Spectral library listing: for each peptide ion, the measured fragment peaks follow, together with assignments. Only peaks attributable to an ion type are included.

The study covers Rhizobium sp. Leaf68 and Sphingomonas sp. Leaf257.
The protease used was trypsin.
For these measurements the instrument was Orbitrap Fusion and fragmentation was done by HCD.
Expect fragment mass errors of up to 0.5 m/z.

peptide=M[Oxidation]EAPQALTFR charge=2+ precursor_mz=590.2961
175.20;11 <y1>
249.12;10 <a2>
259.03;11 <b2-H2O>
277.10;41 <b2>
348.06;38 <b3>
416.74;21 <y7++>
507.85;25 <y9-H2O++>
536.35;12 <y4>
607.40;15 <y5>
735.40;7 <y6>
832.51;100 <y7>
833.47;16 <y7 isotope>
903.54;23 <y8>
Confidence: 0.99

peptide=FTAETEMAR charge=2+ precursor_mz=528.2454
175.10;11 <y1>
221.16;67 <a2>
229.11;3 <y2-NH3>
231.09;31 <b2-H2O>
246.13;5 <y2>
249.14;21 <b2>
302.15;21 <b3-H2O>
377.23;16 <y3>
506.26;15 <y4>
519.55;14 <precursor-H2O++>
607.34;55 <y5>
608.27;7 <y5 isotope>
718.34;6 <y6-H2O>
736.32;34 <y6>
737.27;8 <y6 isotope>
807.40;100 <y7>
808.34;18 <y7 isotope>
890.40;3 <y8-H2O>
908.41;17 <y8>
909.27;5 <y8 isotope>
Confidence: 0.99

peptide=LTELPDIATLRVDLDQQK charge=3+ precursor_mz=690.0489
187.07;14 <a2>
197.10;20 <b2-H2O>
215.15;14 <b2>
275.16;3 <y2>
326.20;30 <b3-H2O>
344.11;15 <b3>
385.21;6 <y3-H2O>
403.27;6 <y3>
439.35;3 <b4-H2O>
457.23;4 <b4>
538.20;12 <y14+++>
631.38;6 <y5>
632.34;3 <y5 isotope>
669.34;2 <b6>
700.52;17 <y12++>
758.04;6 <y13++>
806.63;100 <y14++>
863.22;23 <y15++>
927.77;23 <y16++>
978.19;7 <y17++>
Confidence: 0.99